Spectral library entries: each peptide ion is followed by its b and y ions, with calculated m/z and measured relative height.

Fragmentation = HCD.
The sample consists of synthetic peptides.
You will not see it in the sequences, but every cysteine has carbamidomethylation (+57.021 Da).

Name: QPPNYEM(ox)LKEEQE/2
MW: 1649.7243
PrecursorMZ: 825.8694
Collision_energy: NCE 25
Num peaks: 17
148.060 16 y1+
226.119 12 b2+
276.119 56 y2+
405.162 12 y3+
534.204 12 y4+
662.299 56 y5+
688.314 4 b11++
713.314 100 y11++
752.343 12 b12++
761.840 52 y12++
775.383 28 y6+
922.419 36 y7+
989.440 8 b8+
1051.461 68 y8+
1214.525 20 y9+
1328.568 8 y10+
1425.620 48 y11+

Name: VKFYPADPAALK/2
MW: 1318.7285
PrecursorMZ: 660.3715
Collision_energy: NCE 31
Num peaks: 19
147.113 6 y1+
228.171 32 b2+
260.197 5 y2+
331.234 4 y3+
375.239 26 b3+
391.724 7 y8++
473.256 1 y9++
495.258 4 b9++
499.324 85 y5+
538.302 10 b4+
610.837 13 y11++
614.351 7 y6+
685.388 5 y7+
782.441 100 y8+
821.419 6 b7+
945.504 39 y9+
1060.546 3 b10+
1092.572 57 y10+
1173.630 2 b11+

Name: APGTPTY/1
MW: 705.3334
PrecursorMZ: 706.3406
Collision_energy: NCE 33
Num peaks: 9
169.097 11 b2+
182.081 2 y1+
226.119 6 b3+
283.129 25 y2+
327.166 28 b4+
380.182 100 y3+
481.229 6 y4+
525.267 3 b6+
635.304 14 y6+

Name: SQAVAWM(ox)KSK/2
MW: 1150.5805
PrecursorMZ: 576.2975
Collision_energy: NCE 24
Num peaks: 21
147.113 9 y1+
216.098 92 b2+
234.145 12 y2+
287.135 78 b3+
362.240 8 y3+
383.699 2 y6++
386.203 26 b4+
433.234 2 y7++
457.241 8 b5+
468.752 39 y8++
503.245 2 b9++
509.275 10 y4+
532.781 10 y9++
643.320 5 b6+
695.354 39 y5+
766.392 94 y6+
790.355 5 b7+
865.460 60 y7+
918.450 6 b8+
936.497 100 y8+
1005.482 9 b9+

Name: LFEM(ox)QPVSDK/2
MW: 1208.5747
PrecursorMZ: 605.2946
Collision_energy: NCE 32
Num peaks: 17
147.113 12 y1+
261.160 39 b2+
262.140 13 y2+
349.172 51 y3+
390.202 11 b3+
410.697 5 y7++
448.240 6 y4+
475.218 3 y8++
537.238 5 b4+
545.293 100 y5+
548.753 18 y9++
665.296 4 b5+
673.352 13 y6+
820.387 32 y7+
861.417 1 b7+
949.430 63 y8+
1096.498 18 y9+

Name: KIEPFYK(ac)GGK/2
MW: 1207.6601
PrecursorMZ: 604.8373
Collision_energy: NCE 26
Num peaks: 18
147.113 3 y1+
204.134 3 y2+
242.186 13 b2+
261.156 11 y3+
371.229 34 b3+
419.727 6 y7++
431.261 11 y4+
484.248 2 y8++
594.325 9 y5+
615.350 2 b5+
741.393 5 y6+
778.413 3 b6+
838.446 100 y7+
948.519 5 b7+
967.488 63 y8+
1005.540 2 b8+
1062.562 3 b9+
1080.572 35 y9+

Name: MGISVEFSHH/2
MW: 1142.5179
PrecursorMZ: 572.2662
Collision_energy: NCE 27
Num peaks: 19
156.077 26 y1+
189.069 39 b2+
293.136 8 y2+
302.153 26 b3+
378.177 3 y6++
380.168 12 y3+
389.185 13 b4+
421.693 15 y7++
478.235 24 y8++
488.254 3 b5+
506.746 21 y9++
527.236 24 y4+
617.296 2 b6+
656.279 53 y5+
755.347 33 y6+
842.379 100 y7+
955.463 7 y8+
988.456 3 b9+
1012.485 24 y9+

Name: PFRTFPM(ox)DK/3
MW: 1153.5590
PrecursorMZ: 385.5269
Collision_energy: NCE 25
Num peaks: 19
147.113 10 y1+
201.118 1 b3++
245.128 1 b2+
251.642 4 b4++
253.618 8 y4++
262.140 7 y2+
325.176 13 b5++
373.703 8 b6++
401.230 3 b3+
409.175 4 y3+
447.221 4 b7++
455.726 9 y7++
502.277 4 b4+
504.734 6 b8++
506.228 31 y4+
529.260 100 y8++
649.346 16 b5+
653.296 1 y5+
754.344 1 y6+

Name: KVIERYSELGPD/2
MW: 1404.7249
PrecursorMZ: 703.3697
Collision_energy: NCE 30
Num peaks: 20
134.045 2 y1+
228.171 8 b2+
231.098 100 y2+
288.119 64 y3+
341.255 4 b3+
401.203 11 y4+
503.272 6 b8++
559.814 16 b9++
588.325 13 b10++
626.398 5 b5+
636.851 12 b11++
789.462 3 b6+
876.494 4 b7+
936.442 5 y8+
1005.536 32 b8+
1065.485 13 y9+
1118.620 43 b9+
1175.642 52 b10+
1178.569 44 y10+
1277.637 20 y11+

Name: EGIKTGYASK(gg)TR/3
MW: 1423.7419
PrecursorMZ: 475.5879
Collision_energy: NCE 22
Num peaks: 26
175.119 9 y1+
187.071 4 b2+
259.656 10 y3++
276.167 53 y2+
300.155 1 b3+
303.172 77 y4++
338.690 60 y5++
375.195 3 b7++
410.714 7 b8++
420.222 7 y6++
448.733 3 y7++
454.230 6 b9++
499.257 6 y8++
518.305 42 y3+
529.298 1 b5+
563.304 16 y9++
575.299 3 b10++
586.320 3 b6+
605.337 100 y4+
619.846 9 y10++
625.822 1 b11++
648.357 10 y11++
676.374 30 y5+
749.383 12 b7+
820.420 8 b8+
907.452 2 b9+

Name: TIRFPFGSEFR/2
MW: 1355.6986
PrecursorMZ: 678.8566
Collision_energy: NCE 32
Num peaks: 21
175.119 29 y1+
215.139 16 b2+
322.187 100 y2+
371.240 31 b3+
420.206 4 y7++
453.745 1 b8++
493.740 5 y8++
518.309 9 b4+
538.262 2 y4+
571.791 9 y9++
595.283 6 y5+
615.361 1 b5+
628.333 4 y10++
742.352 6 y6+
762.430 5 b6+
819.451 4 b7+
839.405 54 y7+
906.483 5 b8+
986.473 34 y8+
1035.526 54 b9+
1182.594 7 b10+